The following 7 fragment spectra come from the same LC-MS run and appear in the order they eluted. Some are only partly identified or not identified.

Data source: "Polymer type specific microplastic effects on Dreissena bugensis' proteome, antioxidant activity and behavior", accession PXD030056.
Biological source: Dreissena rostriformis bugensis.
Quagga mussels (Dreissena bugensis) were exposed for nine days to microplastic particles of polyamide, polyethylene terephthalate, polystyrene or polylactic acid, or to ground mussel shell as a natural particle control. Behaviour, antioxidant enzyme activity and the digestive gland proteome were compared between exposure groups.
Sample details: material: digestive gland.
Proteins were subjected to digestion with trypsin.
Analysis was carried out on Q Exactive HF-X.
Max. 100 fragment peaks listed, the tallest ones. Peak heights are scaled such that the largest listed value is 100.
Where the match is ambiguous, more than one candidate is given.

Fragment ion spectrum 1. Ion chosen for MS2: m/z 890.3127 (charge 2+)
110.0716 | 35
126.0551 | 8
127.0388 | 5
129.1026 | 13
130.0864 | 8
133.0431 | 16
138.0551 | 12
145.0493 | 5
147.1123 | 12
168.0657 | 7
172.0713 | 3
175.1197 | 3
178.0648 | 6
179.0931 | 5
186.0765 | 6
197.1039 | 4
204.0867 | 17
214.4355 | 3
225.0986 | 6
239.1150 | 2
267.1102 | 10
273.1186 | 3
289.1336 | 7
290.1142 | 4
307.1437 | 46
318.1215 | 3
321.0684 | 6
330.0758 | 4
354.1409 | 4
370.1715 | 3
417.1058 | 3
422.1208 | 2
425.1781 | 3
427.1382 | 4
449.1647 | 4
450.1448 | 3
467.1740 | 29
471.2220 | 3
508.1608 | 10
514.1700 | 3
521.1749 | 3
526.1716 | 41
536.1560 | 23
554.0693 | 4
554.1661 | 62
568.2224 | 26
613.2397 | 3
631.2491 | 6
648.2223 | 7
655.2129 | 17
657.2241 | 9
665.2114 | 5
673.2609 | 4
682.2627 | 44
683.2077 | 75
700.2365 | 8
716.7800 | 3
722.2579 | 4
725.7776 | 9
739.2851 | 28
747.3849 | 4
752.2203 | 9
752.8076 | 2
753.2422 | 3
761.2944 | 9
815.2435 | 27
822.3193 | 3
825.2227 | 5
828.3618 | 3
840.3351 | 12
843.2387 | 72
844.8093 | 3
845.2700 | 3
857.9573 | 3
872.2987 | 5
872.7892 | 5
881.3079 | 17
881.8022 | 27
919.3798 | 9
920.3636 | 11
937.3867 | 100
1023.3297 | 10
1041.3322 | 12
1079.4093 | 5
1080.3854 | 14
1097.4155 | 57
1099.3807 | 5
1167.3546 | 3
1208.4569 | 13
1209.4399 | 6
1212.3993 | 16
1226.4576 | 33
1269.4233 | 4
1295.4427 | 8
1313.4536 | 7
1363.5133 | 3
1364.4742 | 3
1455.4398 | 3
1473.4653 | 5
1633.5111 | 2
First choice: C(+39.99)DASHEC(+57.02)PTGNTC(+57.02)C(+57.02)K [0.75]
Interpreted peaks: y1 at 147.1123; y2 at 307.1437; y3 at 467.1740; y4 at 568.2224; y5 at 682.2627; y6 at 739.2851; y7 at 840.3351; y8 at 937.3867; y9 at 1097.4155; y10 at 1226.4576; y11 at 1363.5133; y12²⁺ at 725.7776; y13²⁺ at 761.2944; b3 at 330.0758; b4 at 417.1058; b5 at 554.1661; b6 at 683.2077; b7 at 843.2387; b7²⁺ at 422.1208; b9 at 1041.3322; b9²⁺ at 521.1749; b11 at 1212.3993; b12 at 1313.4536; b12²⁺ at 657.2241; b13 at 1473.4653; b14 at 1633.5111; y1-H2O at 129.1026; y1-NH3 at 130.0864; y2-H2O at 289.1336; y2-NH3 at 290.1142; y3-H2O at 449.1647; y3-NH3 at 450.1448; y6-NH3 at 722.2579; y7-H2O at 822.3193; y8-H2O at 919.3798; y8-NH3 at 920.3636; y9-H2O at 1079.4093; y9-NH3 at 1080.3854; y10-H2O at 1208.4569; y10-NH3 at 1209.4399; y11-H2O²⁺ at 673.2609; y12-H2O²⁺ at 716.7800; b5-H2O at 536.1560; b7-H2O at 825.2227; b9-H2O at 1023.3297; b12-H2O at 1295.4427; b12-H2O²⁺ at 648.2223; a5 at 526.1716; a6 at 655.2129; a7 at 815.2435; prec-H2O²⁺ at 881.3079; prec-NH3²⁺ at 881.8022; internal GN at 172.0713; internal SH-CO at 197.1039; internal SH at 225.0986; internal HE-CO at 239.1150; internal HE at 267.1102; internal TGN at 273.1186; internal C(+57.02)C(+57.02) at 321.0684; internal SHE at 354.1409; internal PTGN at 370.1715; internal ASHE at 425.1781; internal HEC(+57.02) at 427.1382; internal PTGNT at 471.2220; internal SHEC(+57.02) at 514.1700; internal PTGNTC(+57.02) at 631.2491; immonium H at 110.0716; immonium C(cam) at 133.0431

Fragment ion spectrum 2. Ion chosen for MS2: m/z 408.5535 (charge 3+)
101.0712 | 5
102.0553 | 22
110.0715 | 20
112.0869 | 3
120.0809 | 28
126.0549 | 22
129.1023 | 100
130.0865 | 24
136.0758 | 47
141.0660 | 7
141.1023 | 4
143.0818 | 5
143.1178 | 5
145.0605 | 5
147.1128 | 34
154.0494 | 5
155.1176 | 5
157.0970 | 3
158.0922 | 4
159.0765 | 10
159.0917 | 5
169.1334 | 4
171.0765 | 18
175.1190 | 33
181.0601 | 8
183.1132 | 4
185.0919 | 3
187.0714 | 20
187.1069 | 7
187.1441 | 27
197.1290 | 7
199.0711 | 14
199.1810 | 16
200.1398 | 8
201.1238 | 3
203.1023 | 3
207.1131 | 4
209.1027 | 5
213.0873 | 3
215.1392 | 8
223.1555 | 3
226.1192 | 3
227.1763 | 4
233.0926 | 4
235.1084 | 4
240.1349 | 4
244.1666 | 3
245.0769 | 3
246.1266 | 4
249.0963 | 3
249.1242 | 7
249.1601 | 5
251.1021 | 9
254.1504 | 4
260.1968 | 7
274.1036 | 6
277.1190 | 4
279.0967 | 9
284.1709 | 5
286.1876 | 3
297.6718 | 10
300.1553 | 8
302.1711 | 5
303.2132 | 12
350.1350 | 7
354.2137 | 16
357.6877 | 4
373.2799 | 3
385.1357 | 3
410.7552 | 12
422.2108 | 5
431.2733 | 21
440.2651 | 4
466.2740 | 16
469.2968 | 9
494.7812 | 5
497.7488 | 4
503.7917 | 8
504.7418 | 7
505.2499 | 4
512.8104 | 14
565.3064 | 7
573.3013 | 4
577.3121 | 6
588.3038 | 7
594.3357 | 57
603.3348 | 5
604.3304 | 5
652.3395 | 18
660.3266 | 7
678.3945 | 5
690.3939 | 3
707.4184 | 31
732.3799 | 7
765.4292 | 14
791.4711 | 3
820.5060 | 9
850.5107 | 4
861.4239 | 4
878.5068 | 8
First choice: ESGELLYQKR via the M+1 peak [0.99]
Modified residues: none
Calculated mass: 1221.6354 Da
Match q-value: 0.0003
Interpreted peaks: y1 at 175.1190; y2 at 303.2132; y3 at 431.2733; y4 at 594.3357; y4²⁺ at 297.6718; y5 at 707.4184; y5²⁺ at 354.2137; y6 at 820.5060; y6²⁺ at 410.7552; y8²⁺ at 503.7917; b3 at 274.1036; y1-NH3 at 158.0922; y2-NH3 at 286.1876; y4-NH3 at 577.3121; y5-NH3 at 690.3939; y7-H2O²⁺ at 466.2740; y8-H2O²⁺ at 494.7812; b2-H2O at 199.0711; b4-H2O at 385.1357; a1 at 102.0553; internal GEL at 300.1553; immonium Q at 101.0712; immonium R-NH3 at 112.0869; immonium Y at 136.0758

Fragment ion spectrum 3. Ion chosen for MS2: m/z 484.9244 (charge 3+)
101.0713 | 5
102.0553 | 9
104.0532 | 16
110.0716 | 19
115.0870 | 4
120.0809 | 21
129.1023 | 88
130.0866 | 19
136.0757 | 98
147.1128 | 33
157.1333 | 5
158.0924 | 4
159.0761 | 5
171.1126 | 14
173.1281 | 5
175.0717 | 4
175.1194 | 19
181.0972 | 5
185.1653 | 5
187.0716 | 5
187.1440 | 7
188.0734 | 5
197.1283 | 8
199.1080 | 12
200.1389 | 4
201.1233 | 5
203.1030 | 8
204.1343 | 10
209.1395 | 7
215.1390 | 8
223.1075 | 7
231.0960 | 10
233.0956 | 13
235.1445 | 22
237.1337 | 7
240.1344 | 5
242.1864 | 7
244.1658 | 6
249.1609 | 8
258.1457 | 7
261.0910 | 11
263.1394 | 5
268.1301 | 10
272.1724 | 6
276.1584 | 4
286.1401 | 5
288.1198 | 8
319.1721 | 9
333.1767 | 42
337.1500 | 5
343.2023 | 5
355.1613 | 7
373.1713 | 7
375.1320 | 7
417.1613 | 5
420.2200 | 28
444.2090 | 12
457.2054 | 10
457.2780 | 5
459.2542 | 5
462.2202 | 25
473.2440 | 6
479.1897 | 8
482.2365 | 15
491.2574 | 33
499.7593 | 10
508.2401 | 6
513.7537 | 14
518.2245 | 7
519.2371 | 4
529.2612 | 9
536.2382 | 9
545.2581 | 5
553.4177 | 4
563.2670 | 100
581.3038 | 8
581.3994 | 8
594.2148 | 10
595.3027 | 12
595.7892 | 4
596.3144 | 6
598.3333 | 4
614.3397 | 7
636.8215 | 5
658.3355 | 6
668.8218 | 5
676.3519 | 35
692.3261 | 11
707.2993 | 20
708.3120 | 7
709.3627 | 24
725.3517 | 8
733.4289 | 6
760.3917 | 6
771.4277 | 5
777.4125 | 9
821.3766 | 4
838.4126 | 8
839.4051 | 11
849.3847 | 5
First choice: LKPTSSYITEGEK [0.99]
Modified residues: none
Calculated mass: 1451.7508 Da
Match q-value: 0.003
Interpreted peaks: y1 at 147.1128; y2 at 276.1584; y3 at 333.1767; y4 at 462.2202; y5 at 563.2670; y6 at 676.3519; y7 at 839.4051; b2 at 242.1864; b7 at 777.4125; y1-H2O at 129.1023; y1-NH3 at 130.0866; y2-H2O at 258.1457; y4-H2O at 444.2090; y5-H2O at 545.2581; y6-H2O at 658.3355; b7-NH3 at 760.3917; internal PTS-H2O at 268.1301; internal PTS at 286.1401; internal TEG at 288.1198; internal PTSS at 373.1713; internal TEGE at 417.1613; internal PTSSY at 536.2382; immonium E at 102.0553; immonium Y at 136.0757

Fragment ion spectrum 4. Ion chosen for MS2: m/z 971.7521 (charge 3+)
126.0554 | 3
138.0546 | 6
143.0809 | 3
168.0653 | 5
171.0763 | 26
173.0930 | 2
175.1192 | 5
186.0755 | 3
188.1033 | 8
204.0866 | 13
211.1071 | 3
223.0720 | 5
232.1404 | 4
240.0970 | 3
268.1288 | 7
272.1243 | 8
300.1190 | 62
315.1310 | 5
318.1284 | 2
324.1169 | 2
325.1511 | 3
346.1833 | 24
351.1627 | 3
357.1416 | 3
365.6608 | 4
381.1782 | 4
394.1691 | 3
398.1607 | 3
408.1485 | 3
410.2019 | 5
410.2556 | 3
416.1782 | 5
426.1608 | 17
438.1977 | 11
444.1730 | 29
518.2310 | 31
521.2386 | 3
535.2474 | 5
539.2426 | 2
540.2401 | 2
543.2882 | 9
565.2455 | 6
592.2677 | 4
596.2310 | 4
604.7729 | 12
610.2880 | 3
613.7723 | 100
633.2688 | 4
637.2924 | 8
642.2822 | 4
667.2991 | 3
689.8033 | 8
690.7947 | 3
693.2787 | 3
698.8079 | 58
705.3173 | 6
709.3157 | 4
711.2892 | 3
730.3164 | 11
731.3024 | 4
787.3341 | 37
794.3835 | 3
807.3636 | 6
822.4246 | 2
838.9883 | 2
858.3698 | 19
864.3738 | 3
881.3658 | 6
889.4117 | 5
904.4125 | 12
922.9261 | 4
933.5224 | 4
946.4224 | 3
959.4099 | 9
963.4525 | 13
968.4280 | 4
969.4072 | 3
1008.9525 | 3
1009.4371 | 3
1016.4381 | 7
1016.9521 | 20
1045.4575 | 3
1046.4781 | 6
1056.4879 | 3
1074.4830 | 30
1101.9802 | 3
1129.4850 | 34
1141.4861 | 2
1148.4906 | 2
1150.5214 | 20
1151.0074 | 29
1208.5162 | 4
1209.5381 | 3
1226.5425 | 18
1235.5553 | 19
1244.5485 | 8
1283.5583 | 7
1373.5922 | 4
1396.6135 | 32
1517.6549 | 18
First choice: GSP(+15.99)GEP(+15.99)GPP(+15.99)GPP(+15.99)GPSGQP(+15.99)GPP(+15.99)GTAGPDGDNGR [0.70]
Interpreted peaks: y1 at 175.1192; y2 at 232.1404; y3 at 346.1833; y5 at 518.2310; y6 at 633.2688; y7 at 730.3164; y7²⁺ at 365.6608; y8 at 787.3341; y8²⁺ at 394.1691; y9 at 858.3698; y10 at 959.4099; y11 at 1016.4381; y12 at 1129.4850; y12²⁺ at 565.2455; y13 at 1226.5425; y13²⁺ at 613.7723; y14 at 1283.5583; y14²⁺ at 642.2822; y15 at 1396.6135; y15²⁺ at 698.8079; y21²⁺ at 968.4280; y22²⁺ at 1016.9521; y23²⁺ at 1045.4575; y24²⁺ at 1101.9802; y25²⁺ at 1150.5214; y27²⁺ at 1235.5553; b4 at 315.1310; b5 at 444.1730; b8 at 711.2892; b10 at 881.3658; b13 at 1148.4906; b17 at 1517.6549; y7-NH3²⁺ at 357.1416; y13-H2O at 1208.5162; y13-H2O²⁺ at 604.7729; y15-H2O²⁺ at 689.8033; b3-H2O at 240.0970; b5-H2O at 426.1608; b7-H2O at 596.2310; b8-H2O at 693.2787; a5 at 416.1782; internal P(+15.99)G-CO at 143.0809; internal P(+15.99)G at 171.0763; internal TA at 173.0930; internal PP(+15.99) at 211.1071; internal P(+15.99)GP at 268.1288; internal P(+15.99)GT at 272.1243; internal P(+15.99)GE at 300.1190; internal GPP(+15.99)G at 325.1511; internal P(+15.99)GPP(+15.99) at 381.1782; internal P(+15.99)GPP(+15.99)G at 438.1977; internal P(+15.99)GPP(+15.99)GP at 535.2474; internal P(+15.99)GPP(+15.99)GT at 539.2426; internal P(+15.99)GPSGQ at 540.2401

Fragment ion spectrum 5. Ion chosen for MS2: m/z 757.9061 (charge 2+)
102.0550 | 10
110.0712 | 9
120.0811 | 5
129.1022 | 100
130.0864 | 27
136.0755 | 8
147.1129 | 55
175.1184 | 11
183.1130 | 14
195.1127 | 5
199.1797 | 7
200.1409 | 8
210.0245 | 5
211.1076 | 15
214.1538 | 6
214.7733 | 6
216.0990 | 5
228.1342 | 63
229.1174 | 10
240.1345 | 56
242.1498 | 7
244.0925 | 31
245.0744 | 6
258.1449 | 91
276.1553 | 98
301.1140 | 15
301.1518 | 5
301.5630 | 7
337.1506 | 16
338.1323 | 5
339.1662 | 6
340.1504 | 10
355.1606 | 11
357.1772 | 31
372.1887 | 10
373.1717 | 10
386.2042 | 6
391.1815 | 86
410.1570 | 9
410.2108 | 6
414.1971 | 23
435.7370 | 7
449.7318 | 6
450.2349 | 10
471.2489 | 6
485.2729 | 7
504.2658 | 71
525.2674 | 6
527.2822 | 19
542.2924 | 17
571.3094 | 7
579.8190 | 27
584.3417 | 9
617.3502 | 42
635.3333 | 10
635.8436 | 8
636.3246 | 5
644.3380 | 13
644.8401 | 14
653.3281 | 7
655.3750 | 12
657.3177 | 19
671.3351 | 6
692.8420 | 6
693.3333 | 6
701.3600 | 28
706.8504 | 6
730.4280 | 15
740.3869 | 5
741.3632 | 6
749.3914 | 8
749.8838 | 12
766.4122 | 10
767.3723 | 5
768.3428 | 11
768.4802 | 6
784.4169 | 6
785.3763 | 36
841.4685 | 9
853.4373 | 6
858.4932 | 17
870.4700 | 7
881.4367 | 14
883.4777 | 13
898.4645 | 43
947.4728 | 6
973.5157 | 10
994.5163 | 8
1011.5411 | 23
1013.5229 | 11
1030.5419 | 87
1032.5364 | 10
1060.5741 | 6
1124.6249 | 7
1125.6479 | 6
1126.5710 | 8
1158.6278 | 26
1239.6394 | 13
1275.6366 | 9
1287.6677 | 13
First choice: not identified

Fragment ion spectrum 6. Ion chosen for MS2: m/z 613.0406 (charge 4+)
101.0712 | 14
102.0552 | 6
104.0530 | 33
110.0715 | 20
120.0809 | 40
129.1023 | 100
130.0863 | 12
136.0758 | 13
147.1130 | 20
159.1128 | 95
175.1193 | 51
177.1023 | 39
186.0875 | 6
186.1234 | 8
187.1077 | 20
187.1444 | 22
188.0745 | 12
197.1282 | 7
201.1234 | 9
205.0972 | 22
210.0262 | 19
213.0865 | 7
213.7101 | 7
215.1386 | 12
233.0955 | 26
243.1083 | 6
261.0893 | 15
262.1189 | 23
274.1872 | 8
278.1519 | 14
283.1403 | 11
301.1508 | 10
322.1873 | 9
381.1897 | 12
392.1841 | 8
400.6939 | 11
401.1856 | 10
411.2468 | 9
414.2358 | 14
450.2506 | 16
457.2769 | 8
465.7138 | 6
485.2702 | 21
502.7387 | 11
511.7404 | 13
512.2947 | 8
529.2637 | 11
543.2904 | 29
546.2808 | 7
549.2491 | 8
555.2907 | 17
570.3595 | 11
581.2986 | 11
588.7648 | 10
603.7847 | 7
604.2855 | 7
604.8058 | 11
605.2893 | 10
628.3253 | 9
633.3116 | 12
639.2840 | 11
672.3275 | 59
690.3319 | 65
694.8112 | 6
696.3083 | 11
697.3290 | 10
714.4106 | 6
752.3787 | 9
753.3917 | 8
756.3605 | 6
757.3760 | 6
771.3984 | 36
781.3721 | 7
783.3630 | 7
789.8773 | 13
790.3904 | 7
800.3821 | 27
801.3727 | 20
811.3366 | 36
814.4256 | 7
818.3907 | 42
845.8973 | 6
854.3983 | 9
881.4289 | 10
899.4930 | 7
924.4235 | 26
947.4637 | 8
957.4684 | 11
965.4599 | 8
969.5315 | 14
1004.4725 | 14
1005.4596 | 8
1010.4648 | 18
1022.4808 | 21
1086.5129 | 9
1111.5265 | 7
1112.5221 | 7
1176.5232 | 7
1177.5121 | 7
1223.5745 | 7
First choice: SVDGDKLVETQTGDGFQC(+57.02)THVR [0.99]
Modified residues: carbamidomethylation on C18
Calculated mass: 2448.1340 Da
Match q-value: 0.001
Interpreted peaks: y1 at 175.1193; y2 at 274.1872; y3 at 411.2468; y4 at 512.2947; y5 at 672.3275; y6 at 800.3821; y6²⁺ at 400.6939; y7 at 947.4637; y8 at 1004.4725; y8²⁺ at 502.7387; y10 at 1176.5232; y10²⁺ at 588.7648; y11²⁺ at 639.2840; b2 at 187.1077; b8 at 814.4256; y6-NH3 at 783.3630; y6-NH3²⁺ at 392.1841; y7-NH3²⁺ at 465.7138; y12-NH3²⁺ at 694.8112; a2 at 159.1128; internal GDK at 301.1508; internal GDKL at 414.2358; immonium Q at 101.0712; immonium E at 102.0552; immonium H at 110.0715; immonium F at 120.0809

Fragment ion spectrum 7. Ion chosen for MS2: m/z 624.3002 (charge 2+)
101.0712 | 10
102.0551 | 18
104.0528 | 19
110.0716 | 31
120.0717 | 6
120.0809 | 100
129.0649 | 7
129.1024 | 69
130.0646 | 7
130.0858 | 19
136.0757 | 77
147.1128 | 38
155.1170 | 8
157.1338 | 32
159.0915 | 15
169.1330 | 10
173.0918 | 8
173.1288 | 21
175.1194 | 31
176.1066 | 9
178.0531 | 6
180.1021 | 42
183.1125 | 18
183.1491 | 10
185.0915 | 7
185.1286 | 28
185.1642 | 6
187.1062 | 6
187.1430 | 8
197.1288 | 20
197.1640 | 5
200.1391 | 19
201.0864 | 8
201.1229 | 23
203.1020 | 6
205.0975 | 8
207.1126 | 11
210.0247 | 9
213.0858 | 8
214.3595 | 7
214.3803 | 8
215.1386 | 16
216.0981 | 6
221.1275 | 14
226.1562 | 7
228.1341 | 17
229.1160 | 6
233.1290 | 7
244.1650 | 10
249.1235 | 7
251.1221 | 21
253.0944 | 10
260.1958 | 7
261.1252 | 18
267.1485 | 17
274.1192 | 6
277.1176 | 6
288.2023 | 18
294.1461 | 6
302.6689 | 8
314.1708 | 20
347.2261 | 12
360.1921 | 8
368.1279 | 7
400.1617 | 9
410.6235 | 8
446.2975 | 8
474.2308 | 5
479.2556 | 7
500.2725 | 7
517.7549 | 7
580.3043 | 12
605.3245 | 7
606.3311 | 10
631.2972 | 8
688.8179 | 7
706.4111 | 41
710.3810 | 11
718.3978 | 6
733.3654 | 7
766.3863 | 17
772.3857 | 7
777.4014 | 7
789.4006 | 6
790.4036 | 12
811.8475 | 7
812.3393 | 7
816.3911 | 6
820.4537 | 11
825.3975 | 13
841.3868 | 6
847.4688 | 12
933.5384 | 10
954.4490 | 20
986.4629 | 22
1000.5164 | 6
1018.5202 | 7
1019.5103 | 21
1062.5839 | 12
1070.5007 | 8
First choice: IM(+15.99)GYWTNFAK via the M+1 peak [0.75]
Interpreted peaks: y1 at 147.1128; y4 at 479.2556; y5 at 580.3043; y6 at 766.3863; y8 at 986.4629; b2 at 261.1252; y1-H2O at 129.1024; y1-NH3 at 130.0858; y2-H2O at 200.1391; y2-NH3 at 201.1229; b2-CH4SO at 197.1288; a2 at 233.1290; internal M(+15.99)GY at 368.1279; immonium M at 104.0528; immonium F at 120.0809; immonium Y at 136.0757; immonium W at 159.0915